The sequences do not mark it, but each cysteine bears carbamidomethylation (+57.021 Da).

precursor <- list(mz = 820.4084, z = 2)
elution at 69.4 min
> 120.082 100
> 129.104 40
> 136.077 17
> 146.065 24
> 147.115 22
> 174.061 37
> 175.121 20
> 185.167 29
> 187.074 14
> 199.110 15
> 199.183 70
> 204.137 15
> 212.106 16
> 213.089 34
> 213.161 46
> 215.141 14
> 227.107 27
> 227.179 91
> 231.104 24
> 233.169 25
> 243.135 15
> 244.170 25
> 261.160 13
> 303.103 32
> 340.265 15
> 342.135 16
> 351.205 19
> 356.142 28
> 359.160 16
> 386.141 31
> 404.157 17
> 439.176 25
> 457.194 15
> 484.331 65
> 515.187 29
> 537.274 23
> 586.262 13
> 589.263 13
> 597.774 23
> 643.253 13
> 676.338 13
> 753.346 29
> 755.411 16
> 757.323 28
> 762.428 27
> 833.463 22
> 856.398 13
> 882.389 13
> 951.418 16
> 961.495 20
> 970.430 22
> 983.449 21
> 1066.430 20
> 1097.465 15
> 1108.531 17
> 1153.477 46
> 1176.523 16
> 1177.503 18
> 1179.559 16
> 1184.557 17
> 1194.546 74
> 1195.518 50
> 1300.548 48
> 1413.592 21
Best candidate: LIIFSDCDMNNAVK (almost certain)
PTMs: only the fixed ones | Chemical formula: C70H114N18O23S2 | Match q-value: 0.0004 | Source protein: 4-trimethylaminobutyraldehyde dehydrogenase (ALDH9A1, P49189) | Residues: 261-274 | Species: Homo sapiens | Measured neutral mass: 1638.802 Da | Cleavage: one end was not made by the enzyme | Stretches of unproven order: S5-D6, C7-V13
Ions assigned: 120.08 imm. F; 129.10 y(1)-H2O; 147.12 y(1); 199.18 a(2); 227.18 b(2); 340.27 b(3); 951.42 y(8); 1153.48 y(10); 1300.55 y(11)

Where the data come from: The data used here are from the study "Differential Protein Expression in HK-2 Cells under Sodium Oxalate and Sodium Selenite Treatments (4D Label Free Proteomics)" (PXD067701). Sample source (organism): Homo sapiens. The sample: strain: HK-2; material: cells; treatment: sodium oxalate. Proteins were proteolysed with trypsin. Fragmentation was carried out by HCD, with Q Exactive as the instrument.